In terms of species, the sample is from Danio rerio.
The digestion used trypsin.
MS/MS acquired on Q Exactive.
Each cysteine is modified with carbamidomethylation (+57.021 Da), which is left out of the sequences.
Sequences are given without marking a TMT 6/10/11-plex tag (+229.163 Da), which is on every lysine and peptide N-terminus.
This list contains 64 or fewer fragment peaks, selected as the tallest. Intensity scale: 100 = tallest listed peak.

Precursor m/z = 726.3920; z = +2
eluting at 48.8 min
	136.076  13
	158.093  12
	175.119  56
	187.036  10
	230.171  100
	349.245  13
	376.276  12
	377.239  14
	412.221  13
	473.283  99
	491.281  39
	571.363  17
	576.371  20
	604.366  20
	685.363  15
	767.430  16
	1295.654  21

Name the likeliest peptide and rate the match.
FNIYPDGGIAR (prob. 0.99)

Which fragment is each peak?
175.119 -> y1, 473.283 -> y5, 685.363 -> y7, 377.239 -> b1, 491.281 -> b2, 604.366 -> b3, 767.430 -> b4, 158.093 -> y1-NH3, 349.245 -> a1, 576.371 -> a3, 136.076 -> imm(Y), 230.171 -> whole tag

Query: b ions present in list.
b1, b2, b3 and b4.

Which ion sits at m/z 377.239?
The identity of the m/z 377.239 peak is b1: the first residue (F), charge 1+.